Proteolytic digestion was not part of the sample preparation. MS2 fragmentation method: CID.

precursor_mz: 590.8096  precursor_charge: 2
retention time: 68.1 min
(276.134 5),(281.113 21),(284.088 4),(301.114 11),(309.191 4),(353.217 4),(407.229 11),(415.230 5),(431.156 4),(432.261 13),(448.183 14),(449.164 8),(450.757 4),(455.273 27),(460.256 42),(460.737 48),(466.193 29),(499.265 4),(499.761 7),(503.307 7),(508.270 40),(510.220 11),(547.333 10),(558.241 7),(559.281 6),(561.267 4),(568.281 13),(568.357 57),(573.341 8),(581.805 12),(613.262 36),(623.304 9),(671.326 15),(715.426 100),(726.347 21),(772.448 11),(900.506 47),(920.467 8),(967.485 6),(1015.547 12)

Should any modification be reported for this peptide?
None to report.

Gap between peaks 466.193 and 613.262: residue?
Gap: 147.069 | Match: phenylalanine (F) | Residue mass: 147.068

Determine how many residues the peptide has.
The peptide has 10 residues.

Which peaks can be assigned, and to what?
281.113 y2 | 466.193 y4 | 613.262 y5 | 726.347 y6 | 967.485 y8 | 455.273 b4 | 568.357 b5 | 715.426 b6 | 772.448 b7 | 900.506 b8 | 450.757 b8^2+ | 508.270 b9^2+ | 448.183 y4-18 | 449.164 y4-17 | 499.265 b9-18^2+ | 499.761 b9-17^2+ | 581.805 p-18^2+ | 301.114 internal GQD

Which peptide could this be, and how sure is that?
GRLQLFGQDF [firm]